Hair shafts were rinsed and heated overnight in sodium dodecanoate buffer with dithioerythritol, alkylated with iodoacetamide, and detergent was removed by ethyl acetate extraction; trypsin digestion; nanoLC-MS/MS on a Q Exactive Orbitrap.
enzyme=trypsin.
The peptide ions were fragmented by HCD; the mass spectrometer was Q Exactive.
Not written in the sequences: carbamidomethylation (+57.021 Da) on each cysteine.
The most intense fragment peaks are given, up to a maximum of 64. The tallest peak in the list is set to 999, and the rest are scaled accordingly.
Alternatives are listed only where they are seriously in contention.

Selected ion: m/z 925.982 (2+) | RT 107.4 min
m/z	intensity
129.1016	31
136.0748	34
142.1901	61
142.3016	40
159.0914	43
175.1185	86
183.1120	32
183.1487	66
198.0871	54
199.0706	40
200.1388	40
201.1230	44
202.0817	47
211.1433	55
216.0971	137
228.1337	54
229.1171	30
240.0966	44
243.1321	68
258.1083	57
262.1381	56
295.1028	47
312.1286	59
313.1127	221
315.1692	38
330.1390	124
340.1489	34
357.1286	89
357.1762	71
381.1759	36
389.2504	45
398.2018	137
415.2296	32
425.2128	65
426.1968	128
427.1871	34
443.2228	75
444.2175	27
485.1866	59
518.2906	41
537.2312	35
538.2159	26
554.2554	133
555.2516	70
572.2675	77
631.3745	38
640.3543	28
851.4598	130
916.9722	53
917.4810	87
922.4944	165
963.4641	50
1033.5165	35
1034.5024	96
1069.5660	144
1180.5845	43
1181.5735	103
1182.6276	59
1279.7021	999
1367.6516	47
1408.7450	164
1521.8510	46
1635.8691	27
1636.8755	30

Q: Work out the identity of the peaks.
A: y1 +R (175.1185), y3 +TL (389.2504), y4 +E (518.2906), y5 +I (631.3745), y7 +GY (851.4598), y8 +A (922.4944), y9 +F (1069.5660), y11 +PL (1279.7021), y11^2 (640.3543), y12 +E (1408.7450), y14 +NL (1635.8691), b2 +QS (216.0971), b3 +N (330.1390), b4 +L (443.2228), b5 +E (572.2675), b2-H2O (198.0871), b2-NH3 (199.0706), b3-H2O (312.1286), b3-NH3 (313.1127), b4-H2O (425.2128), b4-NH3 (426.1968), b5-H2O (554.2554), a4 (415.2296), parent-H2O^2 (916.9722), internal PL-CO (183.1487), internal NL-CO (200.1388), internal SN (202.0817), internal PL (211.1433), internal NL (228.1337), internal LE (243.1321), internal NLE (357.1762), imm(Y) (136.0748), parent-H2O^2 iso1 (917.4810), y14 iso1 (1636.8755)

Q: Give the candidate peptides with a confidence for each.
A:
1. QSNLEPLFAGYIETLR (confidence 99%)

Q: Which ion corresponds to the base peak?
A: The peak at m/z 1279.7021 comes from y11, that is, the last 11 residues (PLFAGYIETLR), charge 1+.

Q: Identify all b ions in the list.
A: b2, b3, b4 and b5.